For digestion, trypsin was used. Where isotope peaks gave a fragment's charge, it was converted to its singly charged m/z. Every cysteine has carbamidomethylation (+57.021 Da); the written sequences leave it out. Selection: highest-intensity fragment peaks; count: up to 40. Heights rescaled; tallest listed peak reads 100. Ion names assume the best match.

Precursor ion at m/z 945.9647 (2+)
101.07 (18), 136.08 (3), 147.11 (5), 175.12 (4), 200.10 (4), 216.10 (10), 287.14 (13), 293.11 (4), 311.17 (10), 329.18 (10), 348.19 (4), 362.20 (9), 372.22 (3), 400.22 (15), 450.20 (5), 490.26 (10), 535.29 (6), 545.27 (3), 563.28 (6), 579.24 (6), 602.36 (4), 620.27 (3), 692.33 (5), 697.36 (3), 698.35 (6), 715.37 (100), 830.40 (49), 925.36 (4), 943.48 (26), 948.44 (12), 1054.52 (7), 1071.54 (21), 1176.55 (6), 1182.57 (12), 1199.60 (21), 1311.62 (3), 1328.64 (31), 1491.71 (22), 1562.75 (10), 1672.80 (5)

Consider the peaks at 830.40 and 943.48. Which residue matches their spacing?
A residue mass of 113.08, that of leucine or isoleucine (L/I), matches the observed gap of 113.08.

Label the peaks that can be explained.
147.11 (y1), 362.20 (y3), 490.26 (y4), 715.37 (y6), 830.40 (y7), 943.48 (y8), 1071.54 (y9), 1199.60 (y10), 1328.64 (y11), 1491.71 (y12), 1562.75 (y13), 329.18 (b3), 400.22 (b4), 563.28 (b5), 692.33 (b6), 948.44 (b8), 1176.55 (b10), 697.36 (y6-H2O), 698.35 (y6-NH3), 1054.52 (y9-NH3), 1182.57 (y10-NH3), 1311.62 (y11-NH3), 1672.80 (y14-H2O), 311.17 (b3-H2O), 545.27 (b5-H2O), 372.22 (a4), 535.29 (a5), 200.10 (internal-QA), 216.10 (internal-SQ), 287.14 (internal-SQA), 293.11 (internal-YE), 450.20 (internal-SQAY), 101.07 (immonium Q), 136.08 (immonium Y)

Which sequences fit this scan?
ISQAYEQQIDPQQSQK
Est. probability: 99%
Lower-ranked matches: none in contention

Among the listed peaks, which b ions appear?
b3, b4, b5, b6, b8 and b10.